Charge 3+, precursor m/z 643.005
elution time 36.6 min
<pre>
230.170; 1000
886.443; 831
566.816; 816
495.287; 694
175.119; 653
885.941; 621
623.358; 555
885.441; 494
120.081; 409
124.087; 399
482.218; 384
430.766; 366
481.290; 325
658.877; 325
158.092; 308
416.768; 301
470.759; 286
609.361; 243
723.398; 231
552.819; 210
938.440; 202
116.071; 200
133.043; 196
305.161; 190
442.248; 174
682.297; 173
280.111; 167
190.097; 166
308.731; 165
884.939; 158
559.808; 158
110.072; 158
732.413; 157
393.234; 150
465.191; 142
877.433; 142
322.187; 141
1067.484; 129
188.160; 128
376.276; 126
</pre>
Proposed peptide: (tmt)-GK(tmt)SEEE(me)LAEC(cam)FR [highly likely, 90%]
Modified residues: a TMT 6/10/11-plex tag on the N-terminus, a TMT 6/10/11-plex tag on K2, methylation on E6 and carbamidomethylation on C10 | Theoretical neutral mass: 1925.9923 Da | Intensity explained: 55% | Backbone bonds with an ion: 8 of 11 | Protein's organism: Mus musculus | Neutral mass: 1925.993 Da | Stretches of unproven order: G1-E4
Fragment assignments:
immonium F: 120.081
immonium C(cam): 133.043
y1-NH3: 158.092
y1: 175.119
tag ion: 230.170
y2-NH3: 305.161
y2: 322.187
b4²⁺: 430.766
y3-NH3: 465.191
y3: 482.218
b5²⁺: 495.287
b6²⁺: 566.816
b7²⁺: 623.358
b8²⁺: 658.877
y5: 682.297
b9²⁺: 723.398
y7: 938.440
y8: 1067.484

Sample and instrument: The specimen is from Mus musculus. The sample: strain: C57BL/6 background; material: tibialis anterior muscle; health: mixed: healthy and Duchenne muscular dystrophy models; multiplexed genotypes: wild type, mdx, mdx52 (3 mice each); fraction: IEF fraction 71. The protein sample was treated with trypsin for digestion. Instrument: Q Exactive (fragmentation by HCD).